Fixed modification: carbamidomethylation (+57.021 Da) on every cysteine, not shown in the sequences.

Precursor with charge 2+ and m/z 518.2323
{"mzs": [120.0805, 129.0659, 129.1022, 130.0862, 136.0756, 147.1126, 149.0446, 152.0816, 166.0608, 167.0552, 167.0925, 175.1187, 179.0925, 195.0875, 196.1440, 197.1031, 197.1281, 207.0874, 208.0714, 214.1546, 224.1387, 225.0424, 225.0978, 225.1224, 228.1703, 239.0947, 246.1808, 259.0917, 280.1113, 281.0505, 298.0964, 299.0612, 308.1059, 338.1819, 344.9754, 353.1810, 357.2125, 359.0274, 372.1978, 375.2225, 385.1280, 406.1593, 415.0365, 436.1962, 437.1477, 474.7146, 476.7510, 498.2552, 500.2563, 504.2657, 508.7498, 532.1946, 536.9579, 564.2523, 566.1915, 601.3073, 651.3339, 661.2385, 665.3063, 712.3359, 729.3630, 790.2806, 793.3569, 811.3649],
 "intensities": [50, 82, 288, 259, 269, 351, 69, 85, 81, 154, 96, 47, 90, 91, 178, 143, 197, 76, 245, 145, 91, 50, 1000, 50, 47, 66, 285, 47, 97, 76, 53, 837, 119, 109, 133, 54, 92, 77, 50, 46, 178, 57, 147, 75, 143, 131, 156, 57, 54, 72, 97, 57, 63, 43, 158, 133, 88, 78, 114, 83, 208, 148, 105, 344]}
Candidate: SHCFEEVK (0.99)
Modified residues: only the fixed ones
Theoretical neutral mass: 1034.4491 Da
Bonds covered: 7 of 7
From protein: Alpha-1,3/1,6-mannosyltransferase ALG2 (ALG2, P43636)
Position in protein: 49-56
Organism: Saccharomyces cerevisiae
Precursor neutral mass: 1034.450 Da
Peak labels: b2 = 225.0978, y1 = 147.1126, y6 = 811.3649, y1-H2O = 129.1022, y2 = 246.1808, y1-NH3 = 130.0862, b3 = 385.1280, int. CFEE = 566.1915, b6 = 790.2806, a2 = 197.1031, int. CFE = 437.1477, y7^2+ = 474.7146, y6-H2O = 793.3569, y3-H2O = 357.2125, y5 = 651.3339, b5 = 661.2385, b2-H2O = 207.0874, y4 = 504.2657, b4 = 532.1946, int. FEE = 406.1593, imm(F) = 120.0805, y2-H2O = 228.1703, y3 = 375.2225

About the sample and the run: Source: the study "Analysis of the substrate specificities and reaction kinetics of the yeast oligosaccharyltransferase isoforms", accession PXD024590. Sample species: Saccharomyces cerevisiae. Experimental condition: strain: BY4742 derivative; material: purified oligosaccharyltransferase complex; genotype: OST3 complex only (ost6 deletion, OST3 overexpression, OST4-1D4 tag); extract: tryptic peptides, EndoH deglycosylated. Cleaved with trypsin. Spectra were acquired by HCD fragmentation; the instrument was Q Exactive.